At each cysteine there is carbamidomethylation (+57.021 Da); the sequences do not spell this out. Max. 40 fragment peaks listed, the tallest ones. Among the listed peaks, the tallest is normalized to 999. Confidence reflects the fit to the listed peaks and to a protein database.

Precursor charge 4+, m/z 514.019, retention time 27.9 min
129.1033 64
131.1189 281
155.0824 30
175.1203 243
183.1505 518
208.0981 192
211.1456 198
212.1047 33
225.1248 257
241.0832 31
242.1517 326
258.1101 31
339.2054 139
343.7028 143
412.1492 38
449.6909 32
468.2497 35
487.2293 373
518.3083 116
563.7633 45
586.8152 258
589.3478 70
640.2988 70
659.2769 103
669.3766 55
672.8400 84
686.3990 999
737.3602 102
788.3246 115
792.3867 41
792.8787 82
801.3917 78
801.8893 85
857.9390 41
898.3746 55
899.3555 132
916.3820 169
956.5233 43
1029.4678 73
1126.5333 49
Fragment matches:
ion	m/z
y1	175.1203
PL-CO internal	183.1505
PL internal	211.1456
b2-NH3	225.1248
b2	242.1517
QE internal	258.1101
b3	339.2054
y6++	343.7028
PLQE internal	468.2497
DSRQ internal	487.2293
y4	518.3083
y10++	586.8152
y5	589.3478
PLQEGD internal	640.2988
y6-NH3	669.3766
y12++	672.8400
y6	686.3990
y13++	737.3602
y14-H2O++	792.3867
y14-NH3++	792.8787
y14++	801.3917
y14++ iso1	801.8893
y15++	857.9390
Match: LQPLQEGDSRQDPASQKR - 99%
Mods: none; Molecular formula: C84H141N29O31; Monoisotopic mass: 2052.0348 Da; Bond coverage: 10 of 17; Species: Homo sapiens; Neutral mass: 2052.047 Da; Order not fixed by the main ion series: L1-Q2, G7-D8, S9-D12, S15-K17

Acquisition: The origin of the sample is Homo sapiens. Digestion: trypsin. MS2 fragmentation method: HCD.